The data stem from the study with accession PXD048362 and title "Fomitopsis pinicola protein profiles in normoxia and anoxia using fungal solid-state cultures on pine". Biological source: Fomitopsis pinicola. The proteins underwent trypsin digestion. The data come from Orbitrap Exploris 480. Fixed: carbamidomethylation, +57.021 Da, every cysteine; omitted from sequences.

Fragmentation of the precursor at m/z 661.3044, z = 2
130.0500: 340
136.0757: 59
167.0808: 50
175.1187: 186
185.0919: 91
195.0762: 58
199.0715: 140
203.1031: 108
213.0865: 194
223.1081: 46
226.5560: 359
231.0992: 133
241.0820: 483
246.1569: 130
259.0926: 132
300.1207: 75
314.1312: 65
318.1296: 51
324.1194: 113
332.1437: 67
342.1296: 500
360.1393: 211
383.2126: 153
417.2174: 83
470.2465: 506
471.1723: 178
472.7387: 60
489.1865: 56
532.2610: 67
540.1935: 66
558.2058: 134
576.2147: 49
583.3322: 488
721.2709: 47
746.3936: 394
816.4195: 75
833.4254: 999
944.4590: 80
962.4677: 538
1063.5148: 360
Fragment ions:
y1 175.1187
y2 246.1569
y3 383.2126
y4 470.2465
y5 583.3322
y6 746.3936
y7 833.4254
y7 2+ 417.2174
y8 962.4677
y9 1063.5148
y9 2+ 532.2610
b1 130.0500
b2 259.0926
b3 360.1393
b4 489.1865
b5 576.2147
y8-H2O 944.4590
b2-H2O 241.0820
b3-H2O 342.1296
b4-H2O 471.1723
b5-H2O 558.2058
b6-H2O 721.2709
a2 231.0992
a3 332.1437
internal TES-H2O 300.1207
internal TES 318.1296
imm Y 136.0757
Candidate: (ac)-SETESYLSHAR (near certain)
Modifications: acetylation on the N-terminus
Molecular formula: C55H84N16O22
Calculated mass: 1320.5946 Da
Precursor error: -0.3 ppm
Matched intensity: 82%
Bonds covered: 10 of 10
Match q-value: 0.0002
Protein: Uricase (FOMPIDRAFT_1026455, S8EVI9)
Position in protein: 2-12